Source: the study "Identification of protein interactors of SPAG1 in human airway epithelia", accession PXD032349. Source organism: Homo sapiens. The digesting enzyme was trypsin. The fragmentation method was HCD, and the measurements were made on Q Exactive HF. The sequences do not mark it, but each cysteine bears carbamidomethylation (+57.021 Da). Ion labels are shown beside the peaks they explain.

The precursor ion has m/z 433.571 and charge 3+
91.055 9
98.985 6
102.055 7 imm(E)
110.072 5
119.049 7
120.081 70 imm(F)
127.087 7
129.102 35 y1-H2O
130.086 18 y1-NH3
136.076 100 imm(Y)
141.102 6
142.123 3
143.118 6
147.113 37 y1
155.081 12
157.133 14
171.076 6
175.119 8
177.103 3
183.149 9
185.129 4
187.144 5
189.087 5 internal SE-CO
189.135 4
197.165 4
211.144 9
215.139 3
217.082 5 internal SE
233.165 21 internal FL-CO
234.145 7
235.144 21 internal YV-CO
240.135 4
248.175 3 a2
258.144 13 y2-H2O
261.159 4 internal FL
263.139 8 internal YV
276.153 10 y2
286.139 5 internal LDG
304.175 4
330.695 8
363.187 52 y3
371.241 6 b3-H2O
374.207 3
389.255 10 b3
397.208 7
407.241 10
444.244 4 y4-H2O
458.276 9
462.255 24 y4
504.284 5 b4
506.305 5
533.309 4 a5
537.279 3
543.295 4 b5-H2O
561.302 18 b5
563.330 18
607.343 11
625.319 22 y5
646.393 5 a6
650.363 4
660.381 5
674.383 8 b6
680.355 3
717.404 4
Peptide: KFLDGIYVSEK [0.99]
Modifications: none | Formula: C61H95N13O18 | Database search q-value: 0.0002 | Protein match: Large ribosomal subunit protein uL6 (RPL9, P32969) | Taxon: Homo sapiens | Precursor neutral mass: 1297.691 Da | Order not shown by the fragments: K1-L3